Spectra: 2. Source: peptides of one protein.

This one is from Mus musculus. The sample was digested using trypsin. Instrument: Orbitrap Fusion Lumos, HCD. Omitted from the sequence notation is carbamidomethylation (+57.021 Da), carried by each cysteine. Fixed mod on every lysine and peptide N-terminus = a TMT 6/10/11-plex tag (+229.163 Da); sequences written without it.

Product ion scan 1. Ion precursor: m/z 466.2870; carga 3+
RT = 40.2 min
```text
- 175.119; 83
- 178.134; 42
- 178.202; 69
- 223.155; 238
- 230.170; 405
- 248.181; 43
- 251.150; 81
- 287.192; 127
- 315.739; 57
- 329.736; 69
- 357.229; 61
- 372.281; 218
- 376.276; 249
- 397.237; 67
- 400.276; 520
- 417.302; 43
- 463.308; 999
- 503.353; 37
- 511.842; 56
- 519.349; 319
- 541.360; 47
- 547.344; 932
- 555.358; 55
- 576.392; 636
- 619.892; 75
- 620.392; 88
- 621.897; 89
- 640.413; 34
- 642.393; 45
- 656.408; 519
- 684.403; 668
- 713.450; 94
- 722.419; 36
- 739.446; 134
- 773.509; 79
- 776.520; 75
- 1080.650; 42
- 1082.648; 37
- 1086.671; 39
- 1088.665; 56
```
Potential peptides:
#1 GLFHHISK, 99%
Fragment assignments:
y_2-H2O++: 223.155
cleaved tag: 230.170
internal HI: 251.150
b_1: 287.192
y_4++: 357.229
a_2: 372.281
y_1: 376.276
b_2: 400.276
y_2: 463.308
a_3: 519.349
b_3: 547.344
y_3: 576.392
a_4: 656.408
b_4: 684.403
y_4: 713.450

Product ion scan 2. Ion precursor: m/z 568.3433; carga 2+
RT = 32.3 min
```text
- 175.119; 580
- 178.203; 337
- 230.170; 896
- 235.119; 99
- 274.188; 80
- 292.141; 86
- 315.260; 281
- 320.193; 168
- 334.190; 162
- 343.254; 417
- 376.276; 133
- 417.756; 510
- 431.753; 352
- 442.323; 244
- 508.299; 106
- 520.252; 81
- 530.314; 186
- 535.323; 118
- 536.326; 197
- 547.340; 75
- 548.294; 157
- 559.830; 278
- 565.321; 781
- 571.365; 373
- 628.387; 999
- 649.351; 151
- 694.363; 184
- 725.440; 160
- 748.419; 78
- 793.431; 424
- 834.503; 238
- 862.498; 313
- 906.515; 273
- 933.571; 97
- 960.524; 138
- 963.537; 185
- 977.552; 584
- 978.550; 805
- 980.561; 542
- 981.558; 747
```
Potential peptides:
#1 LVEGPHVR, 99%
Fragment assignments:
y_1: 175.119
cleaved tag: 230.170
internal PH: 235.119
y_2: 274.188
internal GPH: 292.141
a_1: 315.260
internal PHV: 334.190
b_1: 343.254
b_6++: 431.753
b_2: 442.323
y_4: 508.299
y_5-NH3: 548.294
p-NH3++: 559.830
y_5: 565.321
b_3: 571.365
b_4: 628.387
y_6: 694.363
b_5: 725.440
y_7: 793.431
a_6: 834.503
b_6: 862.498

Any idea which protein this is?
Malonyl-CoA decarboxylase, mitochondrial (Mlycd, Q99J39).

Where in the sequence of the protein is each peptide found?
GLFHHISK (138-145), LVEGPHVR (168-175).

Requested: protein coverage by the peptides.
Out of 492 residues, 16; that is 3%.